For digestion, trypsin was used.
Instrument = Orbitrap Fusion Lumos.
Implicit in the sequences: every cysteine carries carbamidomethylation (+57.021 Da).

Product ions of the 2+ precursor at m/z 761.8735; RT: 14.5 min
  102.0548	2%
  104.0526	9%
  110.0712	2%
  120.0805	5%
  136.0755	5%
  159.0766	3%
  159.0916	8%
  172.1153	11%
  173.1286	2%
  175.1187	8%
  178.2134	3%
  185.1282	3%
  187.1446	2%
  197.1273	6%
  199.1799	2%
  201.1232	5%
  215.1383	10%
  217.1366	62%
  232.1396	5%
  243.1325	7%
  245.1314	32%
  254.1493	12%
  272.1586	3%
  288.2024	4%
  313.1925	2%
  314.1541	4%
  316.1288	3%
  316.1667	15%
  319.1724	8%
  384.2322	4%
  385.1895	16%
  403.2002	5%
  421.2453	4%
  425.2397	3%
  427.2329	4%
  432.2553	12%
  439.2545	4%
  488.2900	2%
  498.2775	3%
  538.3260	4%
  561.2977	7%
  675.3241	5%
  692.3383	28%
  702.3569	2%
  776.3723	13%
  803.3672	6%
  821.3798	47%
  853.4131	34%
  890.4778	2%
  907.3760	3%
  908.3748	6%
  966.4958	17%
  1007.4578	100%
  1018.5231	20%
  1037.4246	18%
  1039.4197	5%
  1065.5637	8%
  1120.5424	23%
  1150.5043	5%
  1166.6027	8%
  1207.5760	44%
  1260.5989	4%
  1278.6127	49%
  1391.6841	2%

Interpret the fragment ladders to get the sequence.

The precursor, m/z 761.8735 with charge state 2+, has neutral mass 1521.732 Da.

Series: y; read from: C-terminus; start: water plus a proton (19.018):
y1 175.1187: +156.1009 = R
y2 232.1396: +57.0209 = G
y3 319.1724: +87.0328 = S
y4 432.2553: +113.0829 = L/I
y5 561.2977: +129.0424 = E
y6 692.3383: +131.0406 = M
y7 821.3798: +129.0415 = E
y8 1007.4578: +186.0780 = W
y9 1120.5424: +113.0846 = L/I
y10 1207.5760: +87.0336 = S
y11 1278.6127: +71.0367 = A
y12 1391.6841: +113.0714 = L/I
Beyond the last y ion, up to the whole peptide (MH+): 131.06 = M

Start at 1.007 (a proton) and follow the b series from the N-terminus:
b2 245.1314: +244.1241 = tentatively F + P, or L/I + M, order unknown
b3 316.1667: +71.0353 = A
b4 403.2002: +87.0335 = S
b6 702.3569: +299.1567 = tentatively L/I + W, order unknown

For the matched peptide, MLASLWEMEISGR, the calculated mass is 1521.732 Da. The mass differences alone cannot distinguish L from I.

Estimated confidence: very strong
Peak labels: immonium E 102.05 | immonium M 104.05 | internal-AS 159.08 | immonium W 159.09 | internal-SL-CO 173.13 | y_1 175.12 | internal-LA 185.13 | internal-SL 201.12 | internal-EI-CO 215.14 | a_2 217.14 | y_2 232.14 | internal-EI 243.13 | b_2 245.13 | internal-LAS-H2O 254.15 | internal-LAS 272.16 | internal-WE 316.13 | b_3 316.17 | y_3 319.17 | b_4-H2O 385.19 | b_4 403.20 | y_4 432.26 | b_5-H2O 498.28 | y_5 561.30 | y_6 692.34 | b_6 702.36 | y_7-H2O 803.37 | y_7 821.38 | y_8 1007.46 | y_9 1120.54 | y_10 1207.58 | y_11-H2O 1260.60 | y_11 1278.61 | y_12 1391.68